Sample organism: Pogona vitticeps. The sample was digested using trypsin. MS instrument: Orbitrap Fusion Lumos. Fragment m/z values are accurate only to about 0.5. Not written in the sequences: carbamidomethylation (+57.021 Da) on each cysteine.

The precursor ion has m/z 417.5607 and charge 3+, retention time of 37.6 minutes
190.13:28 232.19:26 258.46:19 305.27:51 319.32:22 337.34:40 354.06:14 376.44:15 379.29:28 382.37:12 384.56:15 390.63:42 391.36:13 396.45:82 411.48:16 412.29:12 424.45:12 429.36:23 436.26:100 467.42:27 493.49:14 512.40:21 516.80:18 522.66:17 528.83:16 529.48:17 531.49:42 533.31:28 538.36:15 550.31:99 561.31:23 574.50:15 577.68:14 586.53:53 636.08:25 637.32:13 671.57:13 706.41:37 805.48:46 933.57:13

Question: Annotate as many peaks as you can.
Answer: 190.13 b1 | 232.19 y2 | 379.29 y3 | 429.36 b3-NH3 | 436.26 y4 | 467.42 y9^2+ | 531.49 y10^2+ | 533.31 y5-NH3 | 550.31 y5 | 706.41 y7 | 805.48 y8 | 933.57 y9

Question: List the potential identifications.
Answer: [Acetyl]-M[Oxidation]KKVGVNGFGR
P(correct): 0.99
Could also be: none